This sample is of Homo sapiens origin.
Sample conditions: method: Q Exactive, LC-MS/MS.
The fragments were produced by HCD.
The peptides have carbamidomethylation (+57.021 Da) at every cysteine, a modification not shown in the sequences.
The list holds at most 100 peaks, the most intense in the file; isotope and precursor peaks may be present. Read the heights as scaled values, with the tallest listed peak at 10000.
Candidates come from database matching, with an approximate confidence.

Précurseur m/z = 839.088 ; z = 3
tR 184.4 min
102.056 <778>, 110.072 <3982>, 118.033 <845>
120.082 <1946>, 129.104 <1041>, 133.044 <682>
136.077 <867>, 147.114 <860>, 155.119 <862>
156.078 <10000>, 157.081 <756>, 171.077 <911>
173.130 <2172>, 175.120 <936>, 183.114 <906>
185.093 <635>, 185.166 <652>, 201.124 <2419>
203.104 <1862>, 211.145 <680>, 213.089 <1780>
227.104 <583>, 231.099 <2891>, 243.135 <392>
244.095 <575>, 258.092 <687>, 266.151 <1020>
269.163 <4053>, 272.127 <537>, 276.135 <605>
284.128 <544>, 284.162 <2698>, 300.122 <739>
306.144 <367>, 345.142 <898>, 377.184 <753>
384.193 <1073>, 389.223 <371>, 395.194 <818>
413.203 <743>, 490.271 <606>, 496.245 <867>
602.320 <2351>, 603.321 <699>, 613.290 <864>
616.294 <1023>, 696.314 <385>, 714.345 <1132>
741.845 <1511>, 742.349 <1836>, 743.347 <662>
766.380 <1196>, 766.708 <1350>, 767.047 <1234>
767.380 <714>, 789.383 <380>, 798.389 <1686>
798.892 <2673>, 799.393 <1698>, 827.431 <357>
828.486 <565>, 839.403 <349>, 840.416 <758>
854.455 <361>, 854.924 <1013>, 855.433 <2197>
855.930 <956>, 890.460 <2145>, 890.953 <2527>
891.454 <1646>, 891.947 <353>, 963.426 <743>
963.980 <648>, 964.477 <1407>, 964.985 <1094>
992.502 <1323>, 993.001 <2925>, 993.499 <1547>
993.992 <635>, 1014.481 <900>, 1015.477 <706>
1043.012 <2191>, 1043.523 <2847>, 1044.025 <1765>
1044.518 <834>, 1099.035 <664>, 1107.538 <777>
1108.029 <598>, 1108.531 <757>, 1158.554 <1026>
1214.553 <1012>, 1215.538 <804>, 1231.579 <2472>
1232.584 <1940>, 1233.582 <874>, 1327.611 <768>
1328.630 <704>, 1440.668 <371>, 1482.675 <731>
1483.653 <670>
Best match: LSTETGFALLGGHPCFLTTQDIH (prob. 99%)
Formula: C112H171N29O35S
Monoisotopic mass: 2514.2213 Da
Share of listed intensity explained: 68%
Cleavages seen: 16 of 22
Protein's organism: Homo sapiens
Marked peaks: 102.06 [immonium E]; 110.07 [immonium H]; 120.08 [immonium F]; 133.04 [immonium C(cam)]; 156.08 [y1]; 157.08 [y1 13C]; 173.13 [a2]; 183.11 [b2-H2O]; 185.09 [int(TT-H2O)]; 201.12 [b2]; 203.10 [int(TT)]; 213.09 [int(TE-H2O)]; 231.10 [int(TE)]; 244.10 [int(QD)]; 258.09 [int(PC)]; 269.16 [y2]; 276.14 [int(GFA)]; 284.16 [b3-H2O]; 306.14 [int(TGF)]; 345.14 [int(TQD)]; 377.18 [int(TGFA)]; 384.19 [y3]; 389.22 [int(GFAL)]; 413.20 [b4-H2O]; 613.29 [y5]; 616.29 [y10++]; 714.35 [y6]; 741.85 [y13++]; 742.35 [y13++ 13C]; 789.38 [b8-H2O]; 798.39 [y14++]; 798.89 [y14++ 13C]; 799.39 [y14++ 13C2]; 827.43 [y7]; 854.92 [y15++]; 890.46 [y16++]; 963.98 [y17++]; 964.48 [y17++ 13C]; 964.99 [y17++ 13C2]; 992.50 [y18++]; 993.00 [y18++ 13C]; 993.50 [y18++ 13C2]; 993.99 [y18++ 13C3]; 1043.01 [y19++]; 1043.52 [y19++ 13C]; 1044.03 [y19++ 13C2]; 1044.52 [y19++ 13C3]; 1099.04 [y20-NH3++]; 1107.54 [y20++]; 1214.55 [y10-NH3]; 1231.58 [y10]; 1232.58 [y10 13C]; 1233.58 [y10 13C2]; 1482.68 [y13]